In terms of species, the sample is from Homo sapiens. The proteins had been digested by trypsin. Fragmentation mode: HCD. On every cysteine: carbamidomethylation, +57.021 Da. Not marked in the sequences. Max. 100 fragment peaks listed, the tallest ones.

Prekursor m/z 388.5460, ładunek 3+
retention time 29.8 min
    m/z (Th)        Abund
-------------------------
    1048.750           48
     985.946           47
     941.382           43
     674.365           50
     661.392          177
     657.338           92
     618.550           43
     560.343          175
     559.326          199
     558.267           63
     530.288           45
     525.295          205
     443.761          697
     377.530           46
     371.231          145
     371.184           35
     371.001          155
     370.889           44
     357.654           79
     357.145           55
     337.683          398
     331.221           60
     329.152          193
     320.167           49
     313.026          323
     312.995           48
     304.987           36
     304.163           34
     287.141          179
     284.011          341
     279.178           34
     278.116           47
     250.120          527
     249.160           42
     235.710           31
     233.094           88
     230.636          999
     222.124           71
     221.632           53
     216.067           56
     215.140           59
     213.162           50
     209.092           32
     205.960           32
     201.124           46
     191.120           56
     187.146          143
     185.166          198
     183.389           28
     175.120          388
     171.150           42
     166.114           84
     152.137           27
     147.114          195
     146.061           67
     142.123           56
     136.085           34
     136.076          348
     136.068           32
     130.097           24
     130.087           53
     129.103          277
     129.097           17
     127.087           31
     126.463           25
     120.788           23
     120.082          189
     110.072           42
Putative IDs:
- NYIVVDERR: 99%
Molecular formula: C50H82N16O16
Calculated mass: 1162.6095 Da
Matched intensity: 50%
Backbone bonds with an ion: 6 of 8
Source protein: Unconventional myosin-XVIIIa (MYO18A, Q92614)
Species: Homo sapiens
Annotated peaks:
175.12 → y1
331.22 → y2
166.11 → y2^2+
230.64 → y3^2+
674.37 → y5
337.68 → y5^2+
443.76 → y7^2+
525.30 → y8^2+
278.12 → b2
221.63 → y3-H2O^2+
222.12 → y3-NH3^2+
558.27 → y4-NH3
657.34 → y5-NH3
250.12 → a2
185.17 → IV-CO internal
213.16 → IV internal
136.08 → imm(Y)